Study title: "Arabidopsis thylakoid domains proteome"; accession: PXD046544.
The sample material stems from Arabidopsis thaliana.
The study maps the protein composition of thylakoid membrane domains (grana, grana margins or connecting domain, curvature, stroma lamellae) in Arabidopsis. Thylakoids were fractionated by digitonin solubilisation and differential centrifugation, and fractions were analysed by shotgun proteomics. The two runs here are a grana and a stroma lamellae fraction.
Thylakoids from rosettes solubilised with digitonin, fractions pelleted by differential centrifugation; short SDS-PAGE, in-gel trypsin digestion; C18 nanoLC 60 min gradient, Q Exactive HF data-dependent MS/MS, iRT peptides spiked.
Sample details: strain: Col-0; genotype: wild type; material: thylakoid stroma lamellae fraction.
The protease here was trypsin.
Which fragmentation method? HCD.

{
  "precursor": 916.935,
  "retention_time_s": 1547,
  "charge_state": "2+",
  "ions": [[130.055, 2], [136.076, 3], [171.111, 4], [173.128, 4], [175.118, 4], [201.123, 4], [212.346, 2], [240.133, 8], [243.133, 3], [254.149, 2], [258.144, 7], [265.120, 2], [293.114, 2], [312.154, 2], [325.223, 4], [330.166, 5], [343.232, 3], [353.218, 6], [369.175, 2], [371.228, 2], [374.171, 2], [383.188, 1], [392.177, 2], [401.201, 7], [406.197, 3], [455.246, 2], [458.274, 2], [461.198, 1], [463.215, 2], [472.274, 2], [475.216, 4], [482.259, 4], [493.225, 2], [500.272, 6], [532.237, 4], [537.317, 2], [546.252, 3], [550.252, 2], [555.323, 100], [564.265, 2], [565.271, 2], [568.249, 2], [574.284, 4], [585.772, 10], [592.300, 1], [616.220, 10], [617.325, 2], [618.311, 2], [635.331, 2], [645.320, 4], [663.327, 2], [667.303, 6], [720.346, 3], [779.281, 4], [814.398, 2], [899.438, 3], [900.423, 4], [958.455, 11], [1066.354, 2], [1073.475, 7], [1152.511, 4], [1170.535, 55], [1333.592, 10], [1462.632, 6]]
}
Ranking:
* VASIEYPN(deam)GSGSDPPSVR (secure)
Explained intensity: 79% | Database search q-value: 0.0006 | Stretches of unproven order: V1-A2, G9-S10, G11-D13, P15-V17
Peaks accounted for:
- 136.076: Imm-Y
- 171.111: b2
- 173.128: int SI-CO
- 175.118: y1
- 201.123: int SI
- 240.133: b3-H2O
- 243.133: int IE
- 258.144: b3
- 293.114: int EY
- 312.154: int SIE-H2O
- 330.166: int SIE
- 343.232: a4
- 353.218: b4-H2O
- 371.228: b4
- 401.201: int ASIE
- 406.197: int IEY
- 458.274: y4
- 472.274: a5
- 482.259: b5-H2O
- 493.225: int SIEY
- 500.272: b5
- 537.317: y5-H2O
- 555.323: y5
- 585.772: y12++
- 645.320: b6-H2O
- 663.327: b6
- 667.303: y13++
- 814.398: y8
- 958.455: y10
- 1073.475: y11
- 1152.511: y12-H2O
- 1170.535: y12
- 1333.592: y13
- 1462.632: y14